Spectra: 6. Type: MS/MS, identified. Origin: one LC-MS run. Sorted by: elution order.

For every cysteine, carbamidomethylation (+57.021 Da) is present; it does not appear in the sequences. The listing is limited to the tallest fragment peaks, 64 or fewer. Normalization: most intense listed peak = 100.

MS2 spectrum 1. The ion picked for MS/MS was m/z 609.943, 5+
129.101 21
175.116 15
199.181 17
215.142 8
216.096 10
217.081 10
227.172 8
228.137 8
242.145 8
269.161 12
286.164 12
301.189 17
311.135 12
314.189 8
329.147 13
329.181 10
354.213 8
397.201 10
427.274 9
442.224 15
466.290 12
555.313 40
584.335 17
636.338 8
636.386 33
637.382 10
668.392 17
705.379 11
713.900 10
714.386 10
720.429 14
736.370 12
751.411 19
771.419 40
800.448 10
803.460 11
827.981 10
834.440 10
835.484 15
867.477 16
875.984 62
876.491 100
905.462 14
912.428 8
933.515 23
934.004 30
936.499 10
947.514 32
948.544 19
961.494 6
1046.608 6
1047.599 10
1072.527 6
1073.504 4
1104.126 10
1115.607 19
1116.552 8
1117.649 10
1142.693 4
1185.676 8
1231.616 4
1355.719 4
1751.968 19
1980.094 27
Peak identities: 876.491: y15 2+ M+1, 875.984: y15 2+, 555.313: b5, 636.386: y5, 947.514: y8, 933.515: y16 2+, 751.411: y6, 668.392: b6, 584.335: y15 3+, 199.181: a2, 867.477: y15-NH3 2+, 175.116: y1, 329.147: int EAQ, 269.161: y4 2+, 311.135: int EAQ-H2O, 705.379: y12-NH3 2+, 216.096: int TGG, 936.499: b10-H2O, 713.900: y12 2+, 329.181: int TGGI, 227.172: b2, 228.137: int GGI, 1185.676: y10-NH3, 1046.608: y9
Hits:
- LLEAQIATGGIIDPINSHRVPVDVAYKR: strong

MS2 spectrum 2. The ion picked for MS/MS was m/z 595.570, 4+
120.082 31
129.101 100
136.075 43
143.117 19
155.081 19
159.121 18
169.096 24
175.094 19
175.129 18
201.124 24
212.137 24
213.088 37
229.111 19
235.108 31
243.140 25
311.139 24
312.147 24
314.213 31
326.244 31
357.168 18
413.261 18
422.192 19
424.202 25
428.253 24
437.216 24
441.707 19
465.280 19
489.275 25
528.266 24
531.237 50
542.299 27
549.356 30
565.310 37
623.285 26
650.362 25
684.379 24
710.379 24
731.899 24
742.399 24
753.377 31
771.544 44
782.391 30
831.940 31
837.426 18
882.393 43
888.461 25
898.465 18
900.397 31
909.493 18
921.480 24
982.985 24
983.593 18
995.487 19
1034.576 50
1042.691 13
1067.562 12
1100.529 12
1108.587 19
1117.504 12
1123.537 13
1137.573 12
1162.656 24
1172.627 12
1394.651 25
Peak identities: 1034.576: y9, 136.075: Y immonium, 120.082: F immonium, 831.940: y15 2+, 549.356: y4, 542.299: y20 4+, 311.139: b4-NH3, 731.899: y13 2+, 921.480: y8, 1162.656: y10, 1108.587: b21-NH3 2+, 1067.562: b20 2+
Hits:
- VNGGIYLSIDNAKLAADDFRVK: strong

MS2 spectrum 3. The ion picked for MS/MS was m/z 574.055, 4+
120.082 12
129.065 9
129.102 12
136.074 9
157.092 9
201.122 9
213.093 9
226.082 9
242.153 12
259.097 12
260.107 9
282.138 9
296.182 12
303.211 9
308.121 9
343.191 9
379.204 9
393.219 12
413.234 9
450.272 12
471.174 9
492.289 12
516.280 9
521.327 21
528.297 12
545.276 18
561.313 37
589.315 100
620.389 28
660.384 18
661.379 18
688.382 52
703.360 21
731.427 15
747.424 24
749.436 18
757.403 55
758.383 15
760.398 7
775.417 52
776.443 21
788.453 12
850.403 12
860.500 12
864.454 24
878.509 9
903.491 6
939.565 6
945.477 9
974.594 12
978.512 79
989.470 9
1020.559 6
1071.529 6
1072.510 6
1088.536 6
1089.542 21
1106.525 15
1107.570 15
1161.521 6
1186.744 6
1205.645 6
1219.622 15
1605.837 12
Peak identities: 589.315: b5, 978.512: y8, 757.403: b7-H2O, 688.382: b6, 775.417: b7, 620.389: y5, 864.454: y7, 747.424: a7, 521.327: y4, 1089.542: y9-NH3, 703.360: y12 2+, 660.384: a6, 545.276: y9-NH3 2+, 749.436: y6, 731.427: y6-H2O, 758.383: b7-NH3, 242.153: int LQ, 1605.837: y14, 120.082: F immonium, 129.102: y1-H2O, 379.204: b7-H2O 2+, 303.211: y2, 1088.536: y9-H2O
Hits:
- GRVFEVSLADLQNDEVAFRK: very strong

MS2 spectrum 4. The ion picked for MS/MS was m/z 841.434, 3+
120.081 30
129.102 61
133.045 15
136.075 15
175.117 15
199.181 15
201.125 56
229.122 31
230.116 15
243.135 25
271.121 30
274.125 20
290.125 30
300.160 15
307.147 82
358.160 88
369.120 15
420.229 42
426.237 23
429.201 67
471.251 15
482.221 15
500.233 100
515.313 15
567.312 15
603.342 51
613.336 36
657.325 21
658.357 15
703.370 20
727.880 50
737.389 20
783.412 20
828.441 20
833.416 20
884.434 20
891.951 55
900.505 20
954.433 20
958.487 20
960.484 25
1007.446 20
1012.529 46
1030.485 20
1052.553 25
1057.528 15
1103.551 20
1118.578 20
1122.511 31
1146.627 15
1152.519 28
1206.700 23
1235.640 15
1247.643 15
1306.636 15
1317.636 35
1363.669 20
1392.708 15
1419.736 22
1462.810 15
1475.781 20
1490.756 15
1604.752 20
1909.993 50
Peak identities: 500.233: b5, 358.160: b3, 307.147: y2, 429.201: b4, 129.102: y1-H2O, 201.125: a2, 603.342: y10 2+, 1909.993: y17, 420.229: y3, 1317.636: b13, 229.122: b2, 120.081: F immonium, 783.412: y14 2+, 828.441: b8, 133.045: C(cam) immonium, 482.221: b5-H2O
Hits:
- DLEAAIKSETSGDFRNALLALCK: strong

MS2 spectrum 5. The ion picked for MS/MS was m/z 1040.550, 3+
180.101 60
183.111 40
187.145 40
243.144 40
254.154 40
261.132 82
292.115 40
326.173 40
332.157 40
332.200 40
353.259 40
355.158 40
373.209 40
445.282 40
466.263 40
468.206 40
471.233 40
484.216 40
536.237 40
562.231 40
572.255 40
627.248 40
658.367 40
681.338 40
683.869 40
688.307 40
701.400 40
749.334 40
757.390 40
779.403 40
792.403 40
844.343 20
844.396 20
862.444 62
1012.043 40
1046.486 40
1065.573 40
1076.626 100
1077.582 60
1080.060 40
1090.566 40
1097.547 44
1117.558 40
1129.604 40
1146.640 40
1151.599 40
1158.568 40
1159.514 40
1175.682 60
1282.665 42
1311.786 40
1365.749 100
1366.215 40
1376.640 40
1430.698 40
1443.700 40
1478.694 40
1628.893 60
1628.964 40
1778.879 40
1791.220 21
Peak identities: 1076.626: y10, 1365.749: y24 2+, 261.132: b2, 862.444: b7, 1628.893: y15, 1175.682: y11, 326.173: b3-CH4SO, 1080.060: y19 2+, 1090.566: b9, 1129.604: y20 2+
Hits:
- LM(+15.99)EPVYLVEIQCPEQVVGGIYGVLNRK: strong

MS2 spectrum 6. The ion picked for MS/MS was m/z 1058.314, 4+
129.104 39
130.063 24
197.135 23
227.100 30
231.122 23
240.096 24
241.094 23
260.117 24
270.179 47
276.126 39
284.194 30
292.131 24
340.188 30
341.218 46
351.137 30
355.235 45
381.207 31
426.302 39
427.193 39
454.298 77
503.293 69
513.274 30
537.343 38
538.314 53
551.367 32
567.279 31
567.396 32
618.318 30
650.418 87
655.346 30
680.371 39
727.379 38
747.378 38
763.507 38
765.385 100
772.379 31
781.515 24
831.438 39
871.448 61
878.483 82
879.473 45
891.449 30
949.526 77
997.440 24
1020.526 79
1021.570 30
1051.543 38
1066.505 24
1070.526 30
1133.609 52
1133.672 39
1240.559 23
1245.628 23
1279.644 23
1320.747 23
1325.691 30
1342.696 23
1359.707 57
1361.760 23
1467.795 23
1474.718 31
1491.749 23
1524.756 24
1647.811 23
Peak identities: 765.385: y6, 650.418: b7-H2O, 878.483: y7, 454.298: b5, 949.526: y8, 503.293: y4, 1359.707: y12, 1133.609: y10, 270.179: b3, 341.218: b4, 426.302: a5, 680.371: y12 2+, 747.378: y6-H2O, 1051.543: y28 3+, 763.507: b8-H2O, 567.396: b6, 772.379: y14-NH3 2+, 227.100: int PE, 284.194: int VAL, 340.188: int IPE, 618.318: y5, 781.515: b8, 1647.811: y15, 1245.628: y11-NH3, 1342.696: y12-NH3
Hits:
- AVVALLTIPEAEKSPLMSEFQSQISSNPELAAIFDSIQR: strong

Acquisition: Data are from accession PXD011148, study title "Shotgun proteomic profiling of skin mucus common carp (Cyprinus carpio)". The sample was sourced from Cyprinus carpio. The sample: material: skin mucus; treatment: Ichthyophthirius multifiliis exposure by cohabitation; time: 9 days post-exposure; group: exposed 9 days. For digestion, trypsin was used. These spectra were measured on TripleTOF 5600.